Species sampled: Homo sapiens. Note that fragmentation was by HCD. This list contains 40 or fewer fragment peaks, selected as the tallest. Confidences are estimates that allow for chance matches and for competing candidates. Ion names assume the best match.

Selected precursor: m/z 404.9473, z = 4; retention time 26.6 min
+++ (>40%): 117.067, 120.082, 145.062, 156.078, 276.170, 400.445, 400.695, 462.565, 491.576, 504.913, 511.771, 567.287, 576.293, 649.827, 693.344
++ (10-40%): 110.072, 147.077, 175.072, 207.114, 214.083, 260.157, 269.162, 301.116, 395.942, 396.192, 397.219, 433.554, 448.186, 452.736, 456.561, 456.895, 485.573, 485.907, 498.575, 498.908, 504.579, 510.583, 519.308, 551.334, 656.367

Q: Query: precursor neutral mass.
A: Applying (m/z − 1.00728) × 4 yields 1615.760 Da.

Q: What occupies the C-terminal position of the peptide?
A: Histidine [H].

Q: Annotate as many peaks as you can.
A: 156.08 [y1], 576.29 [y9 2+], 511.77 [y8 2+], 649.83 [y10 2+], 145.06 [b2], 400.70 [p-NH3 4+], 117.07 [a2], 120.08 [Imm-F], 693.34 [y11 2+], 491.58 [y12 3+], 400.45 [p-H2O 4+], 567.29 [y9-H2O 2+], 462.57 [y11 3+], 433.55 [y10 3+], 110.07 [Imm-H], 510.58 [y13 3+], 269.16 [y2], 397.22 [y6 2+], 147.08 [internal SS-CO], 175.07 [internal SS], 214.08 [b3-H2O], 260.16 [y4 2+], 301.12 [b4-H2O], 519.31 [y4], 656.37 [y5], 452.74 [y7-NH3 2+], 448.19 [b5-H2O]

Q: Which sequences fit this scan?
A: SGSSFETQHHHLLH
How sure: very high

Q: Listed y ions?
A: y1, y2, y4, y5, y6, y8, y9, y10, y11, y12 and y13.

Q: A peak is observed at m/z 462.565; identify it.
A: That peak, m/z 462.565, is y11 3+: the last 11 residues (SFETQHHHLLH), charge 3+.

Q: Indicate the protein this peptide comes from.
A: A-type voltage-gated potassium channel KCND2 (KCND2, Q9NZV8), residues 470 to 483.

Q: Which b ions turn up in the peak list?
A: b2.